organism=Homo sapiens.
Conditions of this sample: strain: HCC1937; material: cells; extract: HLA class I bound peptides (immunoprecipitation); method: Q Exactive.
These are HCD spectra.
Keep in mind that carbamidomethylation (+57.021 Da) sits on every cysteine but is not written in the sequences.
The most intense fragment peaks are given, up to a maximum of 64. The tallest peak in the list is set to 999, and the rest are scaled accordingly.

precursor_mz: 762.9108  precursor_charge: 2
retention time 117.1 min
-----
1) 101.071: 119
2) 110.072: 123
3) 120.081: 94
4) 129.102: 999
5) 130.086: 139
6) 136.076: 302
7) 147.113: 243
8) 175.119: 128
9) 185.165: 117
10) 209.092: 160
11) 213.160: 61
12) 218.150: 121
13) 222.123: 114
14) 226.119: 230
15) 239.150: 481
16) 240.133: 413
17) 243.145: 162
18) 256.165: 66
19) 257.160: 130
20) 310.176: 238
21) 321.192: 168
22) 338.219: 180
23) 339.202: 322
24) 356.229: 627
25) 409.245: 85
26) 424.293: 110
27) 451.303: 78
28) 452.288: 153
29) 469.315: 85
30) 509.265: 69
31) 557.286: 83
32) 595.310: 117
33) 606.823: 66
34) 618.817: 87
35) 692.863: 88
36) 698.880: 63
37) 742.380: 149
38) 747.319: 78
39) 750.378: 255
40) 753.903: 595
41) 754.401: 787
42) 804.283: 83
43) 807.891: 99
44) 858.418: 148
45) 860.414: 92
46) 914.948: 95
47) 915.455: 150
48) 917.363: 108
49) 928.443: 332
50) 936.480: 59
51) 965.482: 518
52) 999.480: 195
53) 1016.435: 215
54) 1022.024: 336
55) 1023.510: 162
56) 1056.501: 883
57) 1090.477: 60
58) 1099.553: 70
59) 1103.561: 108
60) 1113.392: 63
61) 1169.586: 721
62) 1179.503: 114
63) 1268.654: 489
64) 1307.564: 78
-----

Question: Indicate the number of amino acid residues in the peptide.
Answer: Length: 14 residues.

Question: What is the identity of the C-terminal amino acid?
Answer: Lysine, K.

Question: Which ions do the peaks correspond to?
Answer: y1 147.113, y2 310.176, y3 409.245, y5 595.310, y6 742.380, y8 928.443, y9 999.480, y10 1056.501, y11 1169.586, y12 1268.654, y13(2+) 698.880, b2 257.160, b3 356.229, b4 469.315, y1-H2O 129.102, y1-NH3 130.086, b2-H2O 239.150, b2-NH3 240.133, b3-H2O 338.219, b3-NH3 339.202, b4-H2O 451.303, b4-NH3 452.288, b11-NH3 1099.553, a1 101.071, p-H2O(2+) 753.903, p-NH3(2+) 754.401, int. VI-CO 185.165, int. VI 213.160, Imm-F 120.081, Imm-Y 136.076

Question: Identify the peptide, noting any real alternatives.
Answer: QKVIGAGEFGEVYK - very strong, 99%

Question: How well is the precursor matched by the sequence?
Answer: +5.7 ppm, based on a calculated m/z of 762.9065.

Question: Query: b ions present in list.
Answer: b2, b3 and b4.